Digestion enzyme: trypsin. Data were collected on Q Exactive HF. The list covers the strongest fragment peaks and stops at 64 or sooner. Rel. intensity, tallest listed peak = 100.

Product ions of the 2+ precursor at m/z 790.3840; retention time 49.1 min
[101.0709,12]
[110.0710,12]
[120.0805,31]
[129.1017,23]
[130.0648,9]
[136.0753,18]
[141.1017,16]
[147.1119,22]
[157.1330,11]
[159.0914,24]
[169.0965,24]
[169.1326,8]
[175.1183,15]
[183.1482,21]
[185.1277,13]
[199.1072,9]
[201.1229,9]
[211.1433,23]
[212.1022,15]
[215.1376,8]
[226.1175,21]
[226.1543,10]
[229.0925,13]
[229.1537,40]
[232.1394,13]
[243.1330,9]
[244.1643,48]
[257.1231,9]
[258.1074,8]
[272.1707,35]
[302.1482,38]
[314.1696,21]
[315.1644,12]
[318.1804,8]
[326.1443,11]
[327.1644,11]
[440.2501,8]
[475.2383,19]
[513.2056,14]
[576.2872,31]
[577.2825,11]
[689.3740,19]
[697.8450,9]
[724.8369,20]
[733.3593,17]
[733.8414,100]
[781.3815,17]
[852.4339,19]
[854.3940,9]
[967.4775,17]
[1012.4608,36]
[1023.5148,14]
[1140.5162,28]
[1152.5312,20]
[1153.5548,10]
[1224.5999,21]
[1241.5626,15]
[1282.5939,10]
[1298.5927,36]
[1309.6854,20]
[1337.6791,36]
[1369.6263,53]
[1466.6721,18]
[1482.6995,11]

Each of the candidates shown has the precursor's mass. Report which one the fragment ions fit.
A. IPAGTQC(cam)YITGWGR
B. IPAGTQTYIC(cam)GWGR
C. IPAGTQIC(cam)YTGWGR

Choice A, IPAGTQC(cam)YITGWGR. b and y ion matches: 15 for A, 12 for B and 13 for C.

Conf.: highly likely
Fragment annotation:
| m/z | ion |
|---|---|
| 101.0709 | Q immonium |
| 136.0753 | Y immonium |
| 141.1017 | int. PA-CO |
| 159.0914 | W immonium |
| 169.0965 | int. PA |
| 175.1183 | y1 |
| 183.1482 | a2 |
| 211.1433 | b2 |
| 215.1376 | int. IT |
| 226.1175 | int. PAG |
| 232.1394 | y2 |
| 327.1644 | int. PAGT |
| 440.2501 | b5 |
| 475.2383 | y4 |
| 576.2872 | y5 |
| 689.3740 | y6 |
| 724.8369 | y13-H2O++ |
| 733.8414 | y13++ |
| 781.3815 | parent-H2O++ |
| 852.4339 | y7 |
| 1012.4608 | y8 |
| 1140.5162 | y9 |
| 1241.5626 | y10 |
| 1298.5927 | y11 |
| 1369.6263 | y12 |
| 1466.6721 | y13 |